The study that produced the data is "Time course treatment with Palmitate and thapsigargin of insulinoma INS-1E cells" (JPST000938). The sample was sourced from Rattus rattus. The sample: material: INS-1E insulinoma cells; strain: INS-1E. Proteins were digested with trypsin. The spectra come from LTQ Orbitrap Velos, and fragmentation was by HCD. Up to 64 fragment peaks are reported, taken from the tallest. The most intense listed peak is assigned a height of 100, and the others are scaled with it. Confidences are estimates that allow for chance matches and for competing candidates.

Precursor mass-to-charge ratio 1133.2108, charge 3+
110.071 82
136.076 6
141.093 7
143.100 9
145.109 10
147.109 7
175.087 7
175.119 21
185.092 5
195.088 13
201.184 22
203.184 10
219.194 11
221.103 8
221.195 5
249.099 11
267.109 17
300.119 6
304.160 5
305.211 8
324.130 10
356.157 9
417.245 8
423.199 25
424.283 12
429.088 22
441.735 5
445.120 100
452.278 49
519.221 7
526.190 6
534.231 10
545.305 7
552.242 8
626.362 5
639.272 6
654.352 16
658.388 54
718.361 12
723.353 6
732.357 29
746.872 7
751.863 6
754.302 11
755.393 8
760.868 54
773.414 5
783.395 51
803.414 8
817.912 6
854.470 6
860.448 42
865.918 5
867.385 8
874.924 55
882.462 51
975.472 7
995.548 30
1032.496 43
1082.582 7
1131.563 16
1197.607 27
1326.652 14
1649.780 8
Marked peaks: 110.071 [immonium H] | 136.076 [immonium Y] | 175.119 [y1] | 185.092 [int(PS)] | 195.088 [int(HG)] | 249.099 [int(EH-H2O)] | 267.109 [int(EH)] | 300.119 [int(DPS)] | 304.160 [y2] | 305.211 [cleaved tag] | 324.130 [int(EHG)] | 356.157 [int(PSGN)] | 417.245 [y3] | 423.199 [int(HGID)] | 424.283 [a1] | 452.278 [b1] | 519.221 [int(PSGNY)] | 545.305 [y4] | 626.362 [a2] | 654.352 [b2] | 658.388 [y5] | 723.353 [b9-H2O 2+] | 732.357 [b9 2+] | 751.863 [b10-H2O 2+] | 760.868 [b10 2+] | 773.414 [y6] | 783.395 [b3] | 854.470 [a4] | 860.448 [y7] | 865.918 [b12-H2O 2+] | 874.924 [b12 2+] | 882.462 [b4] | 975.472 [y8] | 995.548 [b5] | 1032.496 [y9] | 1082.582 [b6] | 1131.563 [y10] | 1197.607 [b7] | 1326.652 [b8] | 1649.780 [y15]
Interpretation: (itraq8)-FW(ox)EVISDEHGIDPSGNYVGDSDLQLER
ID confidence: good, 90%
Competing matches: -
Formula: C142[13C]7H221N38[15N]O52; Calculated mass: 3396.6053 Da; Explained intensity: 73%; Cleavages seen: 21 of 26